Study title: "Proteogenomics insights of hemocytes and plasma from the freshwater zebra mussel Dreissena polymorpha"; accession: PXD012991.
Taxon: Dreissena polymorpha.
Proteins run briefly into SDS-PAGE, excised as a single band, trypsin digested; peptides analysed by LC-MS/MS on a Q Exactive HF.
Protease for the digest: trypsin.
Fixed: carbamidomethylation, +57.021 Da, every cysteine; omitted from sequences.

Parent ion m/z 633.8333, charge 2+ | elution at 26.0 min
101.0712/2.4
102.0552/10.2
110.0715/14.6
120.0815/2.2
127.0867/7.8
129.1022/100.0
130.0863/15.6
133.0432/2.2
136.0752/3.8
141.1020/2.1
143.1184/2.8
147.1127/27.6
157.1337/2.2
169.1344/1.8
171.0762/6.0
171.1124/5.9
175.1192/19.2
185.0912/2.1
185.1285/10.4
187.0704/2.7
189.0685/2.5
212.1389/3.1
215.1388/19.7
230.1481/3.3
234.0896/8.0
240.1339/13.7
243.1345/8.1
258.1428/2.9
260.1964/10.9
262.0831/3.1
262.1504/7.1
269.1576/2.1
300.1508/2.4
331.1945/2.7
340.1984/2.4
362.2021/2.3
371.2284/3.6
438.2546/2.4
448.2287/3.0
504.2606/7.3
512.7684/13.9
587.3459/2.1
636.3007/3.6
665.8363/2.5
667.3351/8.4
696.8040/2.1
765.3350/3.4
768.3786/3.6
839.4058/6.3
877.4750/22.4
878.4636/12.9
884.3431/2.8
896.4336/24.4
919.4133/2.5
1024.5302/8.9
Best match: LEKGATYDEIK 99%
Mods: none | Elemental formula: C56H91N13O20 | Calculated mass: 1265.6503 Da | Bonds covered: 8 of 10 | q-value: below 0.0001 | From protein: Glyceraldehyde-3-phosphate dehydrogenase (DPMN_123012, A0A9D4GTI0) | Location: 249-259 | Taxon: Dreissena polymorpha | Measured neutral mass: 1265.652 Da | Residues whose order the peaks leave open: L1-E2, D8-E9
Assignments:
101.0712/2.4 ?
102.0552/10.2 E immonium
110.0715/14.6 ?
120.0815/2.2 ?
127.0867/7.8 ?
129.1022/100.0 y1-H2O
130.0863/15.6 y1-NH3
133.0432/2.2 ?
136.0752/3.8 Y immonium
141.1020/2.1 ?
143.1184/2.8 ?
147.1127/27.6 y1
157.1337/2.2 ?
169.1344/1.8 ?
171.0762/6.0 ?
171.1124/5.9 ?
175.1192/19.2 ?
185.0912/2.1 ?
185.1285/10.4 ?
187.0704/2.7 ?
189.0685/2.5 ?
212.1389/3.1 ?
215.1388/19.7 a2
230.1481/3.3 ?
234.0896/8.0 ?
240.1339/13.7 ?
243.1345/8.1 b2
258.1428/2.9 ?
260.1964/10.9 y2
262.0831/3.1 ?
262.1504/7.1 ?
269.1576/2.1 ?
300.1508/2.4 ?
331.1945/2.7 ?
340.1984/2.4 ?
362.2021/2.3 ?
371.2284/3.6 b3
438.2546/2.4 ?
448.2287/3.0 ?
504.2606/7.3 y4
512.7684/13.9 y9++
587.3459/2.1 ?
636.3007/3.6 ?
665.8363/2.5 ?
667.3351/8.4 y5
696.8040/2.1 ?
765.3350/3.4 ?
768.3786/3.6 y6
839.4058/6.3 y7
877.4750/22.4 ?
878.4636/12.9 ?
884.3431/2.8 ?
896.4336/24.4 y8
919.4133/2.5 ?
1024.5302/8.9 y9